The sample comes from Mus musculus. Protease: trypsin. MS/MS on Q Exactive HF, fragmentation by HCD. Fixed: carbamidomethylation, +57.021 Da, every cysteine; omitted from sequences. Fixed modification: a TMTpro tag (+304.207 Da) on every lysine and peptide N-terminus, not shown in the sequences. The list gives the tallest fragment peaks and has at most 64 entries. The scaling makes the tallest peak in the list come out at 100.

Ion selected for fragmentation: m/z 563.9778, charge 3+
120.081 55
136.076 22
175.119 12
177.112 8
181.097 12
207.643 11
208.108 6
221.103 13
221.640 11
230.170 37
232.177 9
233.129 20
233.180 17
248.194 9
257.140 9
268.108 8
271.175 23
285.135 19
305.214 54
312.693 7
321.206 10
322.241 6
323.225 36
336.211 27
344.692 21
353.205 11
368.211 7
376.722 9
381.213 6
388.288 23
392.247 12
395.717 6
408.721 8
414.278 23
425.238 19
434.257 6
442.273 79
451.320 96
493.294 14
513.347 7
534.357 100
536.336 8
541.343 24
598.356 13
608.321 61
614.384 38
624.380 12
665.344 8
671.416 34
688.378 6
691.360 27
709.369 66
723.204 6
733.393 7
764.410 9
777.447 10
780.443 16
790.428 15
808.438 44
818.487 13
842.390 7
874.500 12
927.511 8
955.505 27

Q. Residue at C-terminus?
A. K = lysine.

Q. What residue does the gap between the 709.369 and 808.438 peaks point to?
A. The gap amounts to 99.069; the matching residue is valine (V) at residue mass 99.068.

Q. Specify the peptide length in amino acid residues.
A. A total of 9 residues.

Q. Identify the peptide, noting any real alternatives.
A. {"STDTVFHM(+15.99)K": 0.99}

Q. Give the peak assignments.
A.
* 451.320 = y1
* 598.356 = y2
* 368.211 = y3^2
* 392.247 = b1
* 493.294 = b2
* 608.321 = b3
* 709.369 = b4
* 808.438 = b5
* 955.505 = b6
* 534.357 = y2-CH4SO
* 671.416 = y3-CH4SO
* 336.211 = y3-CH4SO^2
* 818.487 = y4-CH4SO
* 691.360 = b4-H2O
* 790.428 = b5-H2O
* 780.443 = a5
* 927.511 = a6
* 120.081 = imm(F)
* 305.214 = cleaved tag

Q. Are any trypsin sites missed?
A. No missed cleavages.